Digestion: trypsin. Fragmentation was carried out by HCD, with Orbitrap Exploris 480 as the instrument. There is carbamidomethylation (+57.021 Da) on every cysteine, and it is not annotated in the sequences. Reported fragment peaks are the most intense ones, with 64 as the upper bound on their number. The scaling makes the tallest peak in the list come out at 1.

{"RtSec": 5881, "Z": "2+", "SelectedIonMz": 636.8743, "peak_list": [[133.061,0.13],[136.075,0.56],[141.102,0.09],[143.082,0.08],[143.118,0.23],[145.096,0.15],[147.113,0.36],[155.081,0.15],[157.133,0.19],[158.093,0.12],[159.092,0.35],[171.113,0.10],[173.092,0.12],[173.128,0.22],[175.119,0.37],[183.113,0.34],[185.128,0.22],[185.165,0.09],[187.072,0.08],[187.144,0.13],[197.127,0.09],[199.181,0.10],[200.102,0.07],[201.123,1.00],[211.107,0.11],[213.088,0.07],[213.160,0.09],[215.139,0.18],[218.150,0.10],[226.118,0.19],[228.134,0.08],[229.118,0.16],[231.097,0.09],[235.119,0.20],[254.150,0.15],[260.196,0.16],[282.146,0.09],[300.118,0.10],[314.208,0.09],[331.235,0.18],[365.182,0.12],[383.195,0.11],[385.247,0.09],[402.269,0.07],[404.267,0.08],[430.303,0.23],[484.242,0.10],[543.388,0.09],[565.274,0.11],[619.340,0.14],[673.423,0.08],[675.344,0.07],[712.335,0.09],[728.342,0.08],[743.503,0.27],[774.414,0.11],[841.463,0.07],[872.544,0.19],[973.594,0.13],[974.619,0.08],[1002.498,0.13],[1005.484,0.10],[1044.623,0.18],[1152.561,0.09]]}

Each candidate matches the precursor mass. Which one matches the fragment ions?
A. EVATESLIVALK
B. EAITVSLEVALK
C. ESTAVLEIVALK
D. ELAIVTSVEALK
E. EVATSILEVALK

Select A (EVATESLIVALK). Totals of matched b and y ions: 10 for A, 4 for B, 5 for C, 3 for D and 8 for E.

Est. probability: 99%
Identified fragments: y1 at 147.113, a2 at 201.123, b2-18 at 211.107, b2 at 229.118, y2 at 260.196, b3-18 at 282.146, y3-17 at 314.208, y3 at 331.235, b4-18 at 383.195, y4 at 430.303, y5 at 543.388, y7 at 743.503, y8 at 872.544, y9 at 973.594, y10 at 1044.623